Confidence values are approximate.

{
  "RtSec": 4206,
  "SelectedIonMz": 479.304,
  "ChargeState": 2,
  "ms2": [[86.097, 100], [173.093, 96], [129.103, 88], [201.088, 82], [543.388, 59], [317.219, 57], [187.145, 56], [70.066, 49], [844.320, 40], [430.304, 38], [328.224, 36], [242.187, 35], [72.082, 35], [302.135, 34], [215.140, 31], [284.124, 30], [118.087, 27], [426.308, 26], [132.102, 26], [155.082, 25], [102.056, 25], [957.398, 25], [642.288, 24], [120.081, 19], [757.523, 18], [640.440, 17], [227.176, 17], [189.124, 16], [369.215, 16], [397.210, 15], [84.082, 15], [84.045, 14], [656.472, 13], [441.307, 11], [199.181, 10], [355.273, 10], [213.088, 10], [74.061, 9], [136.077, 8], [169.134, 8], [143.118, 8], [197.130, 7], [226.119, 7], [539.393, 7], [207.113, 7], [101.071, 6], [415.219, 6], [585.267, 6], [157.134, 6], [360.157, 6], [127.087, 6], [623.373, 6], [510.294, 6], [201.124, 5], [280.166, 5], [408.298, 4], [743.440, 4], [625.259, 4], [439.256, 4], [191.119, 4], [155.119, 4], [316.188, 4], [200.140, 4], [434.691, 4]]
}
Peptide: AETILLKAV
Chance of being right: 0.99
Other possibilities: n/a
Bonds covered: 7 of 8 | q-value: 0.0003 | Taxon: Homo sapiens
Peak identities: 72.082 immonium V, 74.061 immonium T, 84.045 immonium E-H2O, 84.082 immonium K-NH3, 86.097 immonium L/I, 102.056 immonium E, 118.087 y1, 173.093 a2, 187.145 int TI-CO, 189.124 y2, 197.130 int TI-H2O, 199.181 int IL-CO, 200.140 int KA, 201.088 b2, 215.140 int TI, 227.176 int IL, 242.187 int LK, 284.124 b3-H2O, 302.135 b3, 317.219 y3, 328.224 int TIL, 355.273 int LLK, 397.210 b4-H2O, 415.219 b4, 426.308 int LLKA, 430.304 y4, 441.307 int TILL, 510.294 b5-H2O, 543.388 y5, 623.373 b6-H2O, 656.472 y6, 757.523 y7

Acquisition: The sample was prepared from Homo sapiens. Recorded for this sample: extract: MHC class I immunoprecipitated peptides. The peptides were measured without protease digestion. Acquisition was done on orbitrap.